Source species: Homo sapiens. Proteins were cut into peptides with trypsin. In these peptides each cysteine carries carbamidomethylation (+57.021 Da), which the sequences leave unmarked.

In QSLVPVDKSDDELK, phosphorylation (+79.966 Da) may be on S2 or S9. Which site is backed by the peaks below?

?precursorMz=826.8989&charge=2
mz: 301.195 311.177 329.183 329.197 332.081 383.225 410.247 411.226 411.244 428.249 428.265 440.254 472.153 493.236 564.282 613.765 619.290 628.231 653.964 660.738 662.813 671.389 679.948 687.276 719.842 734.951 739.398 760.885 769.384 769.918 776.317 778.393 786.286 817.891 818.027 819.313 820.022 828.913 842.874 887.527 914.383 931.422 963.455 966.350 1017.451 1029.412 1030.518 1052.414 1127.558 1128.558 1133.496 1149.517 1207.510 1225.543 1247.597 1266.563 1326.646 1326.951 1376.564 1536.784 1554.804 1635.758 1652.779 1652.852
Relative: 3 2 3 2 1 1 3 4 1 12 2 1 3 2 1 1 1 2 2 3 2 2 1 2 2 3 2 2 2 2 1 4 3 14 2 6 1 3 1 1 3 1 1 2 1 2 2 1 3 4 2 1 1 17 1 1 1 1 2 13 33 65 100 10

The peptide is QSLVPVDKS[Phospho]DDELK; the site is S9. What is seen for b4 at 428.249, y7 at 914.383 and y10 at 1225.543 fits S9 and does not fit S2.

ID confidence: confident
Fragment assignments:
619.29,y5
786.29,y6
914.38,y7
1029.41,y8
1225.54,y10
662.81,y11^2
329.18,b3
428.25,b4
739.40,b7
1149.52,b10
931.42,y8-98
1030.52,y9-98
1127.56,y10-98
1207.51,y10-18
564.28,y10-98^2
311.18,b3-18
410.25,b4-18
411.23,b4-17
1017.45,b9-17
1376.56,b12-17
817.89,precursor-18^2
1652.78,precursor